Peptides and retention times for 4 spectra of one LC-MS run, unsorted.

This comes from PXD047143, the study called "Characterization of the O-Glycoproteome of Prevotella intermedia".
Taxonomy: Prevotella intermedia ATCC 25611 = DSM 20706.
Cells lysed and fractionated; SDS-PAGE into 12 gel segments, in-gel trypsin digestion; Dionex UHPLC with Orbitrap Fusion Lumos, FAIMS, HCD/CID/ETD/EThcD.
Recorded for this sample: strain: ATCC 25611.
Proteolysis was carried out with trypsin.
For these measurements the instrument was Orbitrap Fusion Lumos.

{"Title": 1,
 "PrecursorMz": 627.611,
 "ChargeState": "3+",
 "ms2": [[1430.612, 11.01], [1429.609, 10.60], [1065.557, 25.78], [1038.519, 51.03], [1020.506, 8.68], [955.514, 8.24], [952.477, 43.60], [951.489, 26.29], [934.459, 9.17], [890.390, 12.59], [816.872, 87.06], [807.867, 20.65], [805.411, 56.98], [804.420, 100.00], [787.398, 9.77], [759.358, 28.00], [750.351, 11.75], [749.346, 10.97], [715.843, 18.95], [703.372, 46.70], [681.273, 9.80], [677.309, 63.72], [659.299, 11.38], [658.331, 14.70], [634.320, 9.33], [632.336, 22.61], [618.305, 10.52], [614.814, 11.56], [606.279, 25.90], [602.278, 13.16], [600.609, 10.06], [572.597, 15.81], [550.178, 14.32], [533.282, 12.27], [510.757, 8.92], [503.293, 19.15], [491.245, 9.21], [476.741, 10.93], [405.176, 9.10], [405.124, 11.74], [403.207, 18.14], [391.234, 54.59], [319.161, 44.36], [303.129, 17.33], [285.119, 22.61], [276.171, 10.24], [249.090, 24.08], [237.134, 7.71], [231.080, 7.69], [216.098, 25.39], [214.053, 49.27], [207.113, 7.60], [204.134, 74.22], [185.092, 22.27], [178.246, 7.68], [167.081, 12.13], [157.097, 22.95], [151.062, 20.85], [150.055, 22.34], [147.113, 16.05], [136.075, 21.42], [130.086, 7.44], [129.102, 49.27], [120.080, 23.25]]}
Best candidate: TM[Oxidation]DSDSYLFKGETAN[Deamidated]GK
Chance of being right: 0.99
Annotation:
816.872: y15++
204.134: y2
677.309: y7
805.411: y8
129.102: y1-H2O
319.161: y3
952.477: y9
759.358: y14++
606.279: p-CH4SO+++
1065.557: y10
249.090: b2
120.080: imm F
185.092: b2-CH4SO
136.075: imm Y
807.867: y15-H2O++
715.843: y13++
403.207: y8++
147.113: y1
658.331: y12++
602.278: y6-H2O
890.390: y16++
533.282: y10++
750.351: y14-H2O++
405.124: internal-DSDS
614.814: y11++
659.299: y7-H2O
476.741: y9++
276.171: internal-FK
787.398: y8-H2O
491.245: y5
934.459: y9-H2O
231.080: b2-H2O
130.086: y1-NH3
RT (min): 30.7

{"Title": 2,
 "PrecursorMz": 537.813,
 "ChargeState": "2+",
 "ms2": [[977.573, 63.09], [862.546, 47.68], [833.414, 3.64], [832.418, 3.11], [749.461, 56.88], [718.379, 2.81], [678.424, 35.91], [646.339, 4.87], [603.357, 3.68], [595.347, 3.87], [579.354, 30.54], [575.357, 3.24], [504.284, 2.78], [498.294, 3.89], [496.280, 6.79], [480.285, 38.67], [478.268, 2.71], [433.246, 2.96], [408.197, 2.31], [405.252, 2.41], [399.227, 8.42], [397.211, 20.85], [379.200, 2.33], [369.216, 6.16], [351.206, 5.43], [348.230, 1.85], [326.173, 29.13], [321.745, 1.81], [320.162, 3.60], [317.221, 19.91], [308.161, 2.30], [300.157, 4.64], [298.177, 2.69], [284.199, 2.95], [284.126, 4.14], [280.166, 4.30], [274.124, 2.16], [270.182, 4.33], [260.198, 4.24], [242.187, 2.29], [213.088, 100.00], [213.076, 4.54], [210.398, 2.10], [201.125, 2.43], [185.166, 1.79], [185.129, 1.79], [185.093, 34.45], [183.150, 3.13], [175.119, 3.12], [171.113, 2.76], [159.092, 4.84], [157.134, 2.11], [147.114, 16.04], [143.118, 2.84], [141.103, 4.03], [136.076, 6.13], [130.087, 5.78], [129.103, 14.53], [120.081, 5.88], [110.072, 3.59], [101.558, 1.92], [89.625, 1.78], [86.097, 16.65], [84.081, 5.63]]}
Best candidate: PDLAVVYGLK
Chance of being right: 0.99
Annotation:
213.088: b2
977.573: y9
749.461: y7
862.546: y8
480.285: y4
678.424: y6
185.093: a2
579.354: y5
326.173: b3
397.211: b4
317.221: y3
86.097: imm L/I
147.114: y1
129.103: y1-H2O
399.227: internal-DLAV
496.280: b5
369.216: a4
136.076: imm Y
130.087: y1-NH3
84.081: imm K-NH3
300.157: internal-DLA
270.182: internal-AVV
260.198: y2
595.347: b6
320.162: internal-VYG
433.246: internal-AVVY
284.199: internal-LAV
143.118: internal-AV-CO
171.113: internal-AV
478.268: b5-H2O
298.177: a3
379.200: b4-H2O
308.161: b3-H2O
242.187: y2-H2O
157.134: internal-LA-CO
185.129: internal-LA
RT (min): 42.5

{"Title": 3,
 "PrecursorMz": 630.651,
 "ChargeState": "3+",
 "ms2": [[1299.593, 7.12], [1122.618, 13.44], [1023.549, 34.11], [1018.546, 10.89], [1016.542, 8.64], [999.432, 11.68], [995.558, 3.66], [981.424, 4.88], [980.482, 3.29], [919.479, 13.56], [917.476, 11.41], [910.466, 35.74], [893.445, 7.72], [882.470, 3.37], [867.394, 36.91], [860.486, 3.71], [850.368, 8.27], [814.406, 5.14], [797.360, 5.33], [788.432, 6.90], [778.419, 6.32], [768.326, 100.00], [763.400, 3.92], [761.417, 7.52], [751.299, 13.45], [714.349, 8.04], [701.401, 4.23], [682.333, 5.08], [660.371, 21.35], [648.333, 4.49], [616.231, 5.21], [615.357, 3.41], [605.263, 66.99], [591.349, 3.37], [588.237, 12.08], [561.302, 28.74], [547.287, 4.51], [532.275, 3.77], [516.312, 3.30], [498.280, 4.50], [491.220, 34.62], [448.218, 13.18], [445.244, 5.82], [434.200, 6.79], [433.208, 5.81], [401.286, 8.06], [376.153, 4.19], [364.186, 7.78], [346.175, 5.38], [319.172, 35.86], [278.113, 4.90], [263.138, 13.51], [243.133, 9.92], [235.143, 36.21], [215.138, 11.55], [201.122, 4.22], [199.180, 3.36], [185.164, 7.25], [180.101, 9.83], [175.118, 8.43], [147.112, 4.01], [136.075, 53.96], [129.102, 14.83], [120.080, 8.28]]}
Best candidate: YVTVKN[Deamidated]GFIVYNGDGSR
Chance of being right: 0.98
Annotation:
768.326: y7
605.263: y6
136.075: imm Y
867.394: y8
235.143: a2
319.172: y3
910.466: b8
491.220: y5
1023.549: b9
263.138: b2
751.299: y7-NH3
1122.618: b10
448.218: internal-KN[Deamidated]GF
588.237: y6-NH3
175.118: y1
120.080: imm F
850.368: y8-NH3
714.349: y13++
364.186: b3
893.445: b8-NH3
1299.593: y12
434.200: y4
445.244: b4-H2O
433.208: internal-N[Deamidated]GFI
346.175: b3-H2O
814.406: y15++
278.113: internal-YN
201.122: internal-VT
376.153: y7-NH3++
763.400: b7
995.558: a9
882.470: a8
591.349: b5
980.482: y9
RT (min): 38.4

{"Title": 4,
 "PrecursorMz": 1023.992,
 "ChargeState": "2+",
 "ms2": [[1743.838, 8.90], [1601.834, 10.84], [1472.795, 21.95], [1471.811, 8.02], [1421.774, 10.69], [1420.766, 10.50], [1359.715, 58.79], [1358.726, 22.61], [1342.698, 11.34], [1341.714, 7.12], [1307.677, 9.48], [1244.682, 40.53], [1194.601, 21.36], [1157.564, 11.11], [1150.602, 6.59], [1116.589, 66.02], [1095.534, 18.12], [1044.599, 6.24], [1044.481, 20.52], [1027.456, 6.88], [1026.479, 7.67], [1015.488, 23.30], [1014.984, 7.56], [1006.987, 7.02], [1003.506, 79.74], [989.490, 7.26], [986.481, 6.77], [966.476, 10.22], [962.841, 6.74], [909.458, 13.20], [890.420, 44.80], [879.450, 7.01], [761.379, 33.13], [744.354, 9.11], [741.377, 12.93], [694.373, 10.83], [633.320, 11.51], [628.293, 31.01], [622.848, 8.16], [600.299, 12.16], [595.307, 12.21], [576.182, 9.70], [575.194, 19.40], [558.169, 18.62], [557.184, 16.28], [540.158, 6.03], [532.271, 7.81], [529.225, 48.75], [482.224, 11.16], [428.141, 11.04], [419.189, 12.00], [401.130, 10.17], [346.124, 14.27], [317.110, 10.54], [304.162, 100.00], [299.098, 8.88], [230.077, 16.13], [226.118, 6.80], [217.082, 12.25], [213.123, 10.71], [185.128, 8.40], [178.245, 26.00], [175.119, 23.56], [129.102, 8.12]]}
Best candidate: DNSEEIN[Deamidated]KLLEQTLDER
Chance of being right: 0.98
Annotation:
304.162: y2
1003.506: y8
1116.589: y9
1359.715: y11
890.420: y7
1244.682: y10
761.379: y6
175.119: y1
1015.488: p-NH3++
1472.795: y12
1044.481: b9
575.194: b5
558.169: b5-NH3
557.184: b5-H2O
230.077: b2
346.124: internal-SEE
909.458: y15++
217.082: internal-SE
419.189: y3
633.320: y5
1342.698: y11-NH3
1157.564: b10
428.141: b4-H2O
1601.834: y13
317.110: b3
966.476: y16++
744.354: y6-NH3
1743.838: b15
299.098: b3-H2O
622.848: y10++
532.271: y4
1026.479: b9-H2O
1014.984: p-H2O++
1341.714: y11-H2O
1027.456: b9-NH3
986.481: y8-NH3
RT (min): 52.0